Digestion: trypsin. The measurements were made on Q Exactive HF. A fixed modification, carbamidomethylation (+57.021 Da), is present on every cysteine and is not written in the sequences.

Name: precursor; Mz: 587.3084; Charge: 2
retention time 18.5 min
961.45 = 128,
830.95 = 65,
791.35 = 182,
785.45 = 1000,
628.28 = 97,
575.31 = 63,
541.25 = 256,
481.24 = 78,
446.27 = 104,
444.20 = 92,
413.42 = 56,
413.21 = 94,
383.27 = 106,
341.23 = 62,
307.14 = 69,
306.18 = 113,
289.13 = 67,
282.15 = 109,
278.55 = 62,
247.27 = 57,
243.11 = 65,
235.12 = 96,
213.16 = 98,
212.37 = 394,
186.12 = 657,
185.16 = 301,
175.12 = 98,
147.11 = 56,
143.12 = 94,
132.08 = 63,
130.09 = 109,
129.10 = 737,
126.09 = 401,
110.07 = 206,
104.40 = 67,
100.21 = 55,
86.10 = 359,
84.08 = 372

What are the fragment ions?
y1-H2O	129.10
imm(K(ac)-NH3)	126.09
imm(K-NH3)	84.08
imm(L/I)	86.10
a2	185.16
y4	541.25
imm(H)	110.07
y6	791.35
y7	961.45
y1-NH3	130.09
b3	383.27
b2	213.16
y5	628.28
imm(K(ac))	143.12
y3	444.20
y2	307.14
y2-H2O	289.13
y1	147.11

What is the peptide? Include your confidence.
1) IVK(ac)YSPHCK, 99%

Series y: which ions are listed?
y1, y2, y3, y4, y5, y6 and y7.

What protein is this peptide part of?
L-lactate dehydrogenase A chain (Ldha, P06151), residues 124 to 132.

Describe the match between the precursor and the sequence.
Error +0.9 ppm vs. calculated m/z 587.3079.

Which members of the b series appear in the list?
b2 and b3.